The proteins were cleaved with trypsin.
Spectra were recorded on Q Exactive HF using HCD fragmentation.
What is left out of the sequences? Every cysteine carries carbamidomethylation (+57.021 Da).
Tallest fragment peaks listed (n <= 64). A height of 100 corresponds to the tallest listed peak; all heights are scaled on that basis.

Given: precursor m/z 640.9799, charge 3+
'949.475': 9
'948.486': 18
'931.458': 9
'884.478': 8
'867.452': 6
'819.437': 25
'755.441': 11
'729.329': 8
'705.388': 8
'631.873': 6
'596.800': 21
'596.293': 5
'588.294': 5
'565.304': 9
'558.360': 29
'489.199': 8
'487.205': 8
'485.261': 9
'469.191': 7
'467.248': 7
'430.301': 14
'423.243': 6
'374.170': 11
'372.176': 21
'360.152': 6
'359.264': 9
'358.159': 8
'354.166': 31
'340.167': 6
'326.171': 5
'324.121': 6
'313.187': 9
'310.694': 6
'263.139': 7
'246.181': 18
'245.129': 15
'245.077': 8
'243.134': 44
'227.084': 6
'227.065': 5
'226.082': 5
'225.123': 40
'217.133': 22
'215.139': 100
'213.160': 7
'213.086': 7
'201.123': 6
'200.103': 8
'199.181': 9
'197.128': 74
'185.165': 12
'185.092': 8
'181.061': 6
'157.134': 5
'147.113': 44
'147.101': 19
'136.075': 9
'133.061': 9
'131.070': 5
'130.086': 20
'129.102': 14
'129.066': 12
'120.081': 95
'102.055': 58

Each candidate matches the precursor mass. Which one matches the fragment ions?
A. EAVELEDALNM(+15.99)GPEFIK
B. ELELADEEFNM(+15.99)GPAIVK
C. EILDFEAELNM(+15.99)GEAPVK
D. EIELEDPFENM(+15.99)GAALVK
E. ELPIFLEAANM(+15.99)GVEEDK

Answer: D
Totals of matched b and y ions: 1 for A, 7 for B, 3 for C, 12 for D and 3 for E.

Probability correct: 99%
Ions assigned:
147.113 → y1
246.181 → y2
359.264 → y3
430.301 → y4
558.360 → y6
819.437 → y8
948.486 → y9
596.800 → y11++
243.134 → b2
372.176 → b3
485.261 → b4
729.329 → b6
129.102 → y1-H2O
130.086 → y1-NH3
755.441 → y8-CH4SO
884.478 → y9-CH4SO
931.458 → y9-NH3
588.294 → y11-NH3++
225.123 → b2-H2O
354.166 → b3-H2O
467.248 → b4-H2O
596.293 → b5-H2O
102.055 → a1
215.139 → a2
129.066 → int GA
185.092 → int DP-CO
185.165 → int LV-CO
200.103 → int GAA
213.086 → int DP
213.160 → int LV
217.133 → int PF-CO
227.065 → int ED-H2O
245.077 → int ED
245.129 → int PF
313.187 → int GAAL
358.159 → int LED
360.152 → int DPF
374.170 → int PFE
487.205 → int ELED
489.199 → int EDPF
120.081 → immonium F